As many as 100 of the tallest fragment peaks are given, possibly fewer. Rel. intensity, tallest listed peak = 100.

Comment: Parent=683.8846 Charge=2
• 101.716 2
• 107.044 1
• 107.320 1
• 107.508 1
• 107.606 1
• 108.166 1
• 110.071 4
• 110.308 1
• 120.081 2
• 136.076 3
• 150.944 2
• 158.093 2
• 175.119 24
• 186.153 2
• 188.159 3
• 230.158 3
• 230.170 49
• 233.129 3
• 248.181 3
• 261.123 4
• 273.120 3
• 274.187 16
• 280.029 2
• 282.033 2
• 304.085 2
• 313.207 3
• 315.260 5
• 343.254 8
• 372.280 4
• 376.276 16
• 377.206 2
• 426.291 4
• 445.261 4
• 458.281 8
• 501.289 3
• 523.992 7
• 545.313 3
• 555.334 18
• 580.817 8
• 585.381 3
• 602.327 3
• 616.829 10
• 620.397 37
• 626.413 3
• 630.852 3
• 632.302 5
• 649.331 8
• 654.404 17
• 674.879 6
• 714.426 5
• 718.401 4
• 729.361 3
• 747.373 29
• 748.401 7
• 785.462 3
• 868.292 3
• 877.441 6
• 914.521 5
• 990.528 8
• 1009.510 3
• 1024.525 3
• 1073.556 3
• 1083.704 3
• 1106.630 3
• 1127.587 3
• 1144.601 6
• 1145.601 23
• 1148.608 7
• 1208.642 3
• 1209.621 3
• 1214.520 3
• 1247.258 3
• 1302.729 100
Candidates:
#1 [TMT6plex]-LDSSDPFK[TMT6plex], 80%
Annotated peaks: 376.276 = y1, 620.397 = y3, 1024.525 = y7, 343.254 = b1, 458.281 = b2, 545.313 = b3, 747.373 = b5, 718.401 = y4-NH3, 729.361 = b5-H2O, 315.260 = a1, 674.879 = precursor-H2O++, 120.081 = F immonium, 230.170 = cleaved tag

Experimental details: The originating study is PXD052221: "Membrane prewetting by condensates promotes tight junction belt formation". The origin of the sample is Canis lupus familiaris. Recorded for this sample: strain: MDCK-II. Peptides were produced with trypsin as the protease. These spectra were measured on Orbitrap Fusion Lumos.